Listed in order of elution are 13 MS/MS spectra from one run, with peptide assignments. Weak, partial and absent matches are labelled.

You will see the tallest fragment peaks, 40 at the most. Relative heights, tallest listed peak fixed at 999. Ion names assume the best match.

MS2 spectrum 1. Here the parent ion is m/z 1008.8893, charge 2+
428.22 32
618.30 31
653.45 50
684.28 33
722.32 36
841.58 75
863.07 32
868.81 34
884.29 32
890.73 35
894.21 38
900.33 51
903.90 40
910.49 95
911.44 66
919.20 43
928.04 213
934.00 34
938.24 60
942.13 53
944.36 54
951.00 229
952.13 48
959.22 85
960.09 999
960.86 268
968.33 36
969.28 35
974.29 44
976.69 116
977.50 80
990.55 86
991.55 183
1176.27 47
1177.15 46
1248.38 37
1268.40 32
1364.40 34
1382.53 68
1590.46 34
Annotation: 428.22 y(4); 653.45 y(6); 841.58 y(8); 1382.53 y(13); 894.21 b(9); 1176.27 b(11); 1364.40 b(13); 960.09 p-H3PO4 2+
Proposed peptides:
- AM[Oxidation]GDEDSGDS[Phospho]DTSPKPSPK - medium, 65%
- AM[Oxidation]GDEDS[Phospho]GDSDTSPKPSPK - very low, 15%
- AM[Oxidation]GDEDSGDSDTS[Phospho]PKPSPK - very low, 10%
Species: Mus musculus

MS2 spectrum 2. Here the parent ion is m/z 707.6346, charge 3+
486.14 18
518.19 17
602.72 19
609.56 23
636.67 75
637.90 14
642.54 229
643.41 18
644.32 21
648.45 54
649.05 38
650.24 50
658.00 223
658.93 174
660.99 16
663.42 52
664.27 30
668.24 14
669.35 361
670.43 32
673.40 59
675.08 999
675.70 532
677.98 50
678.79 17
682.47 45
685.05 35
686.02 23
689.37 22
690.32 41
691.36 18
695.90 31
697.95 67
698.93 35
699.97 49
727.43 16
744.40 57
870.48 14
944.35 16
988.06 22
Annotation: 669.35 b(6); 988.06 b(17) 2+; 677.98 y(12)-H3PO4 2+; 675.08 p-H3PO4 3+
Proposed peptides:
- VRPNSDLS[Phospho]NSTGQS[Phospho]PHHK - low, 40%
- VRPNSDLSNS[Phospho]TGQS[Phospho]PHHK - very low, 20%
- VRPNS[Phospho]DLSNSTGQS[Phospho]PHHK - very low, 15%
- VRPNSDLSNST[Phospho]GQS[Phospho]PHHK - very low, 5%

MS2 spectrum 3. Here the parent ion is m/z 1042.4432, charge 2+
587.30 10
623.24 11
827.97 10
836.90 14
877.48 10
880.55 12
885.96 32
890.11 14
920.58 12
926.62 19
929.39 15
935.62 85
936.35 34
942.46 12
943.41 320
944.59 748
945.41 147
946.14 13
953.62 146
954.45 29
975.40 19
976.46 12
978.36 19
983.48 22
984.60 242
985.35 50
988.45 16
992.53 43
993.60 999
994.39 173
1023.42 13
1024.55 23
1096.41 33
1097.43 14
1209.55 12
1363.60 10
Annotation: 1096.41 b(9); 993.60 p-H3PO4 2+; 1097.43 b(9) isotope
Proposed peptides:
- SKEEQELHDIHS[Phospho]TRS[Phospho]K - low, 40%
- SKEEQELHDIHS[Phospho]T[Phospho]RSK - very low, 30%
- SKEEQELHDIHST[Phospho]RS[Phospho]K - very low, 15%
Species: Mus musculus

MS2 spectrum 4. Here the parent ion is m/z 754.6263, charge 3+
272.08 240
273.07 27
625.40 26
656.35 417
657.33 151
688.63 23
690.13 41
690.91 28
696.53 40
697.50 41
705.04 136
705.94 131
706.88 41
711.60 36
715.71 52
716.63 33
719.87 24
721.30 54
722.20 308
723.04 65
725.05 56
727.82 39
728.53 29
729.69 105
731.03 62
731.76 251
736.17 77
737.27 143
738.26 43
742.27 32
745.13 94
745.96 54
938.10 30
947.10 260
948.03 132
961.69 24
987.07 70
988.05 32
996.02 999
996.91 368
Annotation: 272.08 y(2); 737.27 y(12) 2+; 996.02 b(17) 2+; 705.04 y(18)-H2O 3+; 690.13 b(12)-H3PO4 2+; 947.10 b(17)-H3PO4 2+; 722.20 p-H3PO4 3+
Proposed peptides:
- MPTQSDEEKS[Phospho]PS[Phospho]PTAEDPR - very low, 25%
- MPTQS[Phospho]DEEKSPS[Phospho]PTAEDPR - very low, 15%
- MPT[Phospho]QSDEEKSPS[Phospho]PTAEDPR - very low, 15%
- MPTQS[Phospho]DEEKS[Phospho]PSPTAEDPR - very low, 10%

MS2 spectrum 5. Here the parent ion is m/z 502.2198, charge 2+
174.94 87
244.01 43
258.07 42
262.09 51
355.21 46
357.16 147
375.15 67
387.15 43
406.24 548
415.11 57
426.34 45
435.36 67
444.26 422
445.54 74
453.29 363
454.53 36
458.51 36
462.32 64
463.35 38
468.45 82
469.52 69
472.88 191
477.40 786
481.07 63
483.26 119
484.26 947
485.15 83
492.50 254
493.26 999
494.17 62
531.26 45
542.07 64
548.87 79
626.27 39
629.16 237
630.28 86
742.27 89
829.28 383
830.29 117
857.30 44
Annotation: 462.32 y(4); 829.28 y(7); 415.11 y(7) 2+; 174.94 b(2); 542.07 b(5); 857.30 b(8); 406.24 y(7)-H2O 2+; 357.16 b(4)-H2O or y(3)-H2O; 629.16 y(5) or b(6); 742.27 y(6) or b(7); 453.29 p-H3PO4 2+; 493.26 p-H2O 2+; 830.29 y(7) isotope
Proposed peptides:
- SSSIS[Phospho]SIDK - very low, 35%
- SSSISS[Phospho]IDK - very low, 35%
- SSS[Phospho]ISSIDK - very low, 30%
Species: Mus musculus

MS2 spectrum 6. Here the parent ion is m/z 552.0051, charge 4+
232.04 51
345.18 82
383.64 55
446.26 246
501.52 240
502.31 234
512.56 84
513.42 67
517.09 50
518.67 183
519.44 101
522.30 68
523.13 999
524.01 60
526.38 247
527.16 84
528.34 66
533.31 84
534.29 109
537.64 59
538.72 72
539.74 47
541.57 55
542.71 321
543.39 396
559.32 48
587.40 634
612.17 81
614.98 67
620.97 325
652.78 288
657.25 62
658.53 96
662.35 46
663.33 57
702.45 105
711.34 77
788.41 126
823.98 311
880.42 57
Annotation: 232.04 y(2); 345.18 y(3); 446.26 y(4); 559.32 y(5); 523.13 y(11) 2+; 587.40 y(12) 2+; 788.41 b(16) 2+; 823.98 b(17) 2+; 880.42 b(18) 2+; 620.97 b(19) 3+; 662.35 b(14)-H3PO4 2+; 702.45 b(14)-H2O 2+
Proposed peptides:
- DAS[Phospho]PGRGSHSQSSSPGALTLGR - low, 45%
- DASPGRGSHSQSSS[Phospho]PGALTLGR - very low, 20%
- DASPGRGS[Phospho]HSQSSSPGALTLGR - very low, 5%
- DASPGRGSHS[Phospho]QSSSPGALTLGR - very low, 5%

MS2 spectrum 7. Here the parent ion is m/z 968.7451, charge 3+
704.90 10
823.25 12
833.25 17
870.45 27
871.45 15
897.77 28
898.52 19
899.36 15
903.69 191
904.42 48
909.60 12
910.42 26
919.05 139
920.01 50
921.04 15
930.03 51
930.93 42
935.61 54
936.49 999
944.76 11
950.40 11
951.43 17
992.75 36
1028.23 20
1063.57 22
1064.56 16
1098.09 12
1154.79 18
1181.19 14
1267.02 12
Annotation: 870.45 b(15) 2+; 992.75 b(17) 2+; 1063.57 b(19) 2+; 904.42 y(8)-NH3; 936.49 p-H3PO4 3+
Proposed peptides:
- LPVHVYEVDEEADKDEDAAS[Phospho]LGS[Phospho]QK - fairly high, 90%
PTMs: phosphorylation on S20 and phosphorylation on S23
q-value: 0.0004
Species: Mus musculus

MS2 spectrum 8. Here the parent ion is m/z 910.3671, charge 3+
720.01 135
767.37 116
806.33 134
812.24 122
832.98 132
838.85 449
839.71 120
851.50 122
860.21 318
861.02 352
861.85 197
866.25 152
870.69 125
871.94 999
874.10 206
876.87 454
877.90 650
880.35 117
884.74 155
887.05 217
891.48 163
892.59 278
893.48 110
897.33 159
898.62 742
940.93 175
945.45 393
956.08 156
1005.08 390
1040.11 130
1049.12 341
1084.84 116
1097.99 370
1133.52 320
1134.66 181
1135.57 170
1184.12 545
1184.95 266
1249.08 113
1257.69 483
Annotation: 897.33 y(14) 2+; 1005.08 y(16) 2+; 1097.99 y(17) 2+; 1133.52 y(18) 2+; 1184.12 y(19) 2+; 1257.69 y(20) 2+; 838.85 y(20) 3+; 956.08 y(16)-H3PO4 2+; 877.90 p-H3PO4 3+
Proposed peptides:
- NTFTAWSEEDS[Phospho]DYEIDDRDVNK - low, 50%
- NTFTAWS[Phospho]EEDSDYEIDDRDVNK - very low, 25%
- NTFTAWSEEDSDY[Phospho]EIDDRDVNK - very low, 10%
Species: Mus musculus

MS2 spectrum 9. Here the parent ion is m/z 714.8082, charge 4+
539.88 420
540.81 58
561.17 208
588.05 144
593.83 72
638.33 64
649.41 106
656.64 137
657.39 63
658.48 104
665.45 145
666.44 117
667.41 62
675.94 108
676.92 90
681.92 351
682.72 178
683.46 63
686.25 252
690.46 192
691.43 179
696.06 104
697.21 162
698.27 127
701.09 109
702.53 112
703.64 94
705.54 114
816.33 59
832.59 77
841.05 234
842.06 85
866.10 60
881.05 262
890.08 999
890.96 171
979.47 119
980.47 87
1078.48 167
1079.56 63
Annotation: 890.08 y(16) 2+; 588.05 b(6); 701.09 b(7); 816.33 b(8); 979.47 b(9); 539.88 b(10) 2+; 696.06 b(14) 2+; 841.05 y(16)-H3PO4 2+ or y(15) 2+; 1078.48 b(10) or y(19) 2+; 690.46 p-H3PO4 4+; 980.47 b(9) isotope
Proposed peptides:
- TEATQGLDYVPSAGTIS[Phospho]PTSS[Phospho]LEEDK - very low, 25%
- TEATQGLDYVPSAGTIS[Phospho]PTS[Phospho]SLEEDK - very low, 20%
- TEATQGLDYVPSAGT[Phospho]IS[Phospho]PTSSLEEDK - very low, 10%
- TEATQGLDYVPSAGTIS[Phospho]PT[Phospho]SSLEEDK - very low, 5%

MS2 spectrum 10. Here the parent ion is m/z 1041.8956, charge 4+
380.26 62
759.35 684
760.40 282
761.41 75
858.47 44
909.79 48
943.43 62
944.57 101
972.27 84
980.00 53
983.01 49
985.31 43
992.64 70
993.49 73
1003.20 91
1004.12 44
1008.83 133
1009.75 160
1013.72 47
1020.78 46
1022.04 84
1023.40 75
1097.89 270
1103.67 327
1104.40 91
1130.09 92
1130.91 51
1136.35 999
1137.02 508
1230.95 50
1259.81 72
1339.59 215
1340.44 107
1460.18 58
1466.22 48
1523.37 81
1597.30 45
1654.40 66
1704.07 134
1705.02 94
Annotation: none
Proposed peptides: unassigned

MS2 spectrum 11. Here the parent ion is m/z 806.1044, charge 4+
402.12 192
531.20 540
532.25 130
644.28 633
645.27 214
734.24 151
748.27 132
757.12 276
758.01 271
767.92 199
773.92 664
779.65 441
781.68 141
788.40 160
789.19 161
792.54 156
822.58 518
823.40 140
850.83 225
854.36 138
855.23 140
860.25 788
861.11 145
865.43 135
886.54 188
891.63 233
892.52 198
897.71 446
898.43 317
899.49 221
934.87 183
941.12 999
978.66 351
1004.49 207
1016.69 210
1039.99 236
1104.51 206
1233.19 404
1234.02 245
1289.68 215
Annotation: 402.12 y(3); 531.20 y(4); 644.28 y(5); 886.54 y(7); 1004.49 b(17) 2+; 779.65 b(20) 3+; 1233.19 b(21) 2+; 822.58 b(21) 3+; 1289.68 b(22) 2+; 860.25 b(22) 3+; 897.71 b(23) 3+; 978.66 b(25) 3+; 1016.69 b(26) 3+; 781.68 p-H3PO4 4+; 532.25 y(4) isotope; 645.27 y(5) isotope
Proposed peptides:
- SVVNS[Phospho]PHHSTQS[Phospho]DTC[Carbamidomethyl]PLAQEEILEINR - very low, 20%
- SVVNS[Phospho]PHHS[Phospho]TQSDTC[Carbamidomethyl]PLAQEEILEINR - very low, 20%
- S[Phospho]VVNS[Phospho]PHHSTQSDTC[Carbamidomethyl]PLAQEEILEINR - very low, 10%
- SVVNS[Phospho]PHHST[Phospho]QSDTC[Carbamidomethyl]PLAQEEILEINR - very low, 10%

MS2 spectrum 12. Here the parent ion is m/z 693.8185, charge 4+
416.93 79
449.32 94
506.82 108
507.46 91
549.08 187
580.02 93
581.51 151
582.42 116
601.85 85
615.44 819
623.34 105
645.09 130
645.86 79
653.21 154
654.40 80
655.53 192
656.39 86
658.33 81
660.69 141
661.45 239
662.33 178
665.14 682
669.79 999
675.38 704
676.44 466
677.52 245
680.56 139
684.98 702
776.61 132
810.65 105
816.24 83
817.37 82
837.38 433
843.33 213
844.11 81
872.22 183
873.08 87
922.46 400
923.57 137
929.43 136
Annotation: 872.22 y(15) 2+; 922.46 y(16) 2+; 615.44 y(16) 3+; 653.21 y(17) 3+; 816.24 b(7); 929.43 b(8); 843.33 y(14) 2+ or y(22) 3+; 669.79 p-H3PO4 4+
Proposed peptides:
- NMTVEQLLTGS[Phospho]PTS[Phospho]PTVEPEKPTR - low, 55%
- NMTVEQLLTGS[Phospho]PTSPTVEPEKPT[Phospho]R - very low, 10%
- NMTVEQLLTGS[Phospho]PTSPT[Phospho]VEPEKPTR - very low, 10%

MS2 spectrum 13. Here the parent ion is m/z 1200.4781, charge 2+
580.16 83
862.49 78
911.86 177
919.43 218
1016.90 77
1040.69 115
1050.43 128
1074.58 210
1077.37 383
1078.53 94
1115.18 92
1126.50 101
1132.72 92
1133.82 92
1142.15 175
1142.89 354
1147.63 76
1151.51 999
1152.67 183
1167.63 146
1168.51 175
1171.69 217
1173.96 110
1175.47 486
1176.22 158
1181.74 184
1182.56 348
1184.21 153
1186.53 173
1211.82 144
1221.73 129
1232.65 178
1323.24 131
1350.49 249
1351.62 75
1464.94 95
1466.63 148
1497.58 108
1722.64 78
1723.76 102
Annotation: 1077.37 y(11); 1350.49 y(13); 1722.64 y(17); 1050.43 b(9); 1323.24 b(11); 580.16 b(5)-H3PO4; 919.43 y(9) or y(18) 2+; 1151.51 p-H3PO4 2+; 1078.53 y(11) isotope; 1351.62 y(13) isotope; 1723.76 y(17) isotope
Proposed peptides:
- S[Phospho]FFTDGSLDSWGTSEDADAPSK - low, 40%
- SFFTDGS[Phospho]LDSWGTSEDADAPSK - very low, 10%
- SFFT[Phospho]DGSLDSWGTSEDADAPSK - very low, 5%

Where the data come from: Source species: Mus musculus. Hippocampus lysed in 2% SDS with protease/phosphatase inhibitors, FASP digestion with LysC/trypsin, C18 desalting, TiO2 phosphopeptide enrichment; 300 ng injected, randomized; NanoAcquity UPLC with Orbitrap Elite LC-MS/MS. Sample conditions: material: hippocampus; time: 9 months of age; extract: TiO2-enriched phosphopeptides. Proteolysis was carried out with trypsin. Note that the data were acquired on LTQ Orbitrap Elite with CID fragmentation. The fragment scans are low resolution (about ±0.5 m/z).